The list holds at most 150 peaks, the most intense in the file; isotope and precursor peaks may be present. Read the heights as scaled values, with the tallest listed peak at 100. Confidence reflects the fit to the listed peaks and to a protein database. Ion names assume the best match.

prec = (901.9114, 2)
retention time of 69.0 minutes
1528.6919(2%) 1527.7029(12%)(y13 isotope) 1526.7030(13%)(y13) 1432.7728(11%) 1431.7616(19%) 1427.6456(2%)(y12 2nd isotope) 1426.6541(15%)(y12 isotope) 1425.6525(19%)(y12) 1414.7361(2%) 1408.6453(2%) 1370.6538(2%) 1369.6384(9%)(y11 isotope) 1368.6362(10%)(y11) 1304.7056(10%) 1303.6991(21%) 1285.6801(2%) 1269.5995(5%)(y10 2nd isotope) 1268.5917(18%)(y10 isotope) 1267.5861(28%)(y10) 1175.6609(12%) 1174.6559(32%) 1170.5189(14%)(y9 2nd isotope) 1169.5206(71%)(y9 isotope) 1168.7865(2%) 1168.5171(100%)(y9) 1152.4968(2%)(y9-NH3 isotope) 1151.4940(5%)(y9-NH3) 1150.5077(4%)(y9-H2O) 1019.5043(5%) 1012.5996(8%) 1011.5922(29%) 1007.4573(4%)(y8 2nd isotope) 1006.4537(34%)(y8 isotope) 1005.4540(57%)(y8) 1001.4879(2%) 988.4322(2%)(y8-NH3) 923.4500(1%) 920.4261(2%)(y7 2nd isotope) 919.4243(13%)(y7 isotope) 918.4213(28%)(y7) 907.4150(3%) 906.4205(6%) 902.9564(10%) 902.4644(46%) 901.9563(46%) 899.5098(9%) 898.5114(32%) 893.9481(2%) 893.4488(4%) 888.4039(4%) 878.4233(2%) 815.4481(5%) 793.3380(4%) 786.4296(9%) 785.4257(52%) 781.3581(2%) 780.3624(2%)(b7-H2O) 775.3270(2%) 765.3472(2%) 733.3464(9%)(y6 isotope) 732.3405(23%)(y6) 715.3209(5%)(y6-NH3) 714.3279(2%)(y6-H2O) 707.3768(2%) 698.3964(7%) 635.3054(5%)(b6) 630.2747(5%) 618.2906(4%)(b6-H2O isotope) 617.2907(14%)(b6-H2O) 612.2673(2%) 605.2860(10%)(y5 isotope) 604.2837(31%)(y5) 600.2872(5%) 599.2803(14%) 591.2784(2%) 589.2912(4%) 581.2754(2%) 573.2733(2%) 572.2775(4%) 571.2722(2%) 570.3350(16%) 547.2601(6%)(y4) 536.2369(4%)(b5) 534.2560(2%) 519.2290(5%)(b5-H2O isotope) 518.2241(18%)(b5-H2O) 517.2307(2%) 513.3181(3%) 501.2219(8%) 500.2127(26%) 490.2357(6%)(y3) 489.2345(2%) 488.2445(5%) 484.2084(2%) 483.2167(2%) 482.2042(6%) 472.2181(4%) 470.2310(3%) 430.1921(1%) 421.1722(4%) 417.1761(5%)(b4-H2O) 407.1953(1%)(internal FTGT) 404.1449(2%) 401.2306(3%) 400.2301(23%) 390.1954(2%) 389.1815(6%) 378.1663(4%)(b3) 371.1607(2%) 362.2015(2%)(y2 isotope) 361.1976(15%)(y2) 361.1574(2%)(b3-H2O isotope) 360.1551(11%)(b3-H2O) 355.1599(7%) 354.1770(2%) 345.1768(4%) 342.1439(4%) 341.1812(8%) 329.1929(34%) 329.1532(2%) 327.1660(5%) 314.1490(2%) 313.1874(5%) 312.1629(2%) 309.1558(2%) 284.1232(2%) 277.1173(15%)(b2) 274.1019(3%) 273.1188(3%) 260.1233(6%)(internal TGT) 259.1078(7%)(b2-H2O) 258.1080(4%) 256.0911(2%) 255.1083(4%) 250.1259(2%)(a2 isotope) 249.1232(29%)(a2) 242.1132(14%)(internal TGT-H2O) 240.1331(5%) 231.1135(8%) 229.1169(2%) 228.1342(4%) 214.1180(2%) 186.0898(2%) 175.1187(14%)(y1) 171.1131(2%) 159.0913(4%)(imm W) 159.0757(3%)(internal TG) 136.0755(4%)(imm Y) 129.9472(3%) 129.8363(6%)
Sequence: EFTGTVYSWQGGEWR (high, 99%)
PTMs: none
Chemical formula: C83H111N21O25
Calculated mass: 1801.8060 Da
Precursor mass error: +1.2 ppm
Explained intensity: 52%
Bonds covered: 13 of 14
Protein: Carboxynorspermidine dehydrogenase (Pden_2955, A1B695)
Position in protein: 197-211
Precursor neutral mass: 1801.808 Da
Order taken from the database: E1-F2
Looks chimeric with: ANSVQEYLISQGIAPGR [z=2] - 273.1188 = b3 | 329.1929 = y3 | 400.2301 = y4 | 513.3181 = y5 | 570.3350 = y6 | 698.3964 = y7 | 785.4257 = y8 | 898.5114 = y9 | 1011.5922 = y10 | 1174.6559 = y11 | 1303.6991 = y12 | 1431.7616 = y13

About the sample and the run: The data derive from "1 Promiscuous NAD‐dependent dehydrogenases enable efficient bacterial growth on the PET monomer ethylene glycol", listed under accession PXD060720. The analysed material came from Paracoccus denitrificans SD1. Sample details: material: cells. Digest: trypsin. How were the spectra acquired? On Orbitrap Exploris 480, using HCD.